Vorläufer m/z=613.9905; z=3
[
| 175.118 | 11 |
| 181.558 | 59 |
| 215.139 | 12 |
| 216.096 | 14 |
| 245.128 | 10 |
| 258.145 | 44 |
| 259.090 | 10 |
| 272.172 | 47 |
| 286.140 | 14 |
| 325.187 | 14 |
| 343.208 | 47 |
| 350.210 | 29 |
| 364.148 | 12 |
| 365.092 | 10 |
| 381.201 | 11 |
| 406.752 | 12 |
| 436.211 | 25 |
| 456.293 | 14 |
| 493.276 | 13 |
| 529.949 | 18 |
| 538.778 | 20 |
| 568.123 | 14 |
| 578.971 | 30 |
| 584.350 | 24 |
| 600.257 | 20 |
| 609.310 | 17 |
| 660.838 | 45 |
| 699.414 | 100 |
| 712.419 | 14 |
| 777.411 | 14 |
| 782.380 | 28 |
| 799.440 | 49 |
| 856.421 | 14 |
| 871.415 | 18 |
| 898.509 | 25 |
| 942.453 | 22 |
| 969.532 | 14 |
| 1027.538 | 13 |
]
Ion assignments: 175.118 y(1) +R; 272.172 y(2) +P; 343.208 y(3) +A; 456.293 y(4) +L; 584.350 y(5) +Q; 799.440 y(7) +SQ; 898.509 y(8) +V; 286.140 b(2) +D[Carbamidomethyl]L; 600.257 b(5) +DQA; 871.415 b(8) +SLA; 942.453 b(9) +A; 258.145 a(2); 216.096 SQ internal
Top candidate: D[Carbamidomethyl]LDQASLAAVSQQLAPR
Confidence: 0.40
Other possibilities: [Carbamidomethyl]-DLDQASLAAVSQQLAPR, 0.20; DLD[Carbamidomethyl]QASLAAVSQQLAPR, 0.05; something unlisted, 0.35
Too few site-determining ions to place the modification firmly.
Measured neutral mass: 1838.950 Da

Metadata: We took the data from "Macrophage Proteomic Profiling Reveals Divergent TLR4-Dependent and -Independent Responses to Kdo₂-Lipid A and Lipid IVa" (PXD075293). Species: Mus musculus. Experimental condition: strain: immortalized bone-marrow-derived macrophages (iBMDM); material: cells; genotype: wild type; treatment: Pam3CSK4 priming then transfected Kdo2-lipid A (double stimulation); time: 6 h priming then 24 h transfection. The digesting enzyme was trypsin. Fragmentation by HCD; spectra measured on LTQ Orbitrap Elite.